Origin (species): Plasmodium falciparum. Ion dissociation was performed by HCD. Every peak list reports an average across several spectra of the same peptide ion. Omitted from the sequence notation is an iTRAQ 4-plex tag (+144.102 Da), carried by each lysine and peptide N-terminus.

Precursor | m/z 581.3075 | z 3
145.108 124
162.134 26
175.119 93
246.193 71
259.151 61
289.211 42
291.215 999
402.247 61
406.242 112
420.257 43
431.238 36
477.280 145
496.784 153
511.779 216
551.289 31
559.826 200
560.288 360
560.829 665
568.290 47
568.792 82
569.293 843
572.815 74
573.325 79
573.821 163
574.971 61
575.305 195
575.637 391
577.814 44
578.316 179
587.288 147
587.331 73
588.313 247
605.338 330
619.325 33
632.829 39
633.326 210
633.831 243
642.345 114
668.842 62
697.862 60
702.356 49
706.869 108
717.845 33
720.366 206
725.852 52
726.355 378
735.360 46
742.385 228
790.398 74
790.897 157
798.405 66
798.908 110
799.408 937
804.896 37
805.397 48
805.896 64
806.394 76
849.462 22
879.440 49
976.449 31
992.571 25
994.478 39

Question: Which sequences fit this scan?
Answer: NAEQYKDQADK (prob. 0.99)

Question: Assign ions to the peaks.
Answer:
145.108  whole tag
259.151  b1
291.215  y1
406.242  y2
431.238  a3
477.280  y3
496.784  y6^2
511.779  b6^2
551.289  YKD internal
560.288  b7-18^2
569.293  b7^2
575.305  precursor-18^3
575.637  precursor-17^3
578.316  y7^2
587.288  b4
587.331  y4-18
588.313  y4-17
605.338  y4
633.326  b8^2
633.831  y8-17^2
642.345  y8^2
668.842  b9^2
697.862  y9-18^2
702.356  y5-18
706.869  y9^2
717.845  b10-17^2
720.366  y5
726.355  b10^2
742.385  y10^2
992.571  y6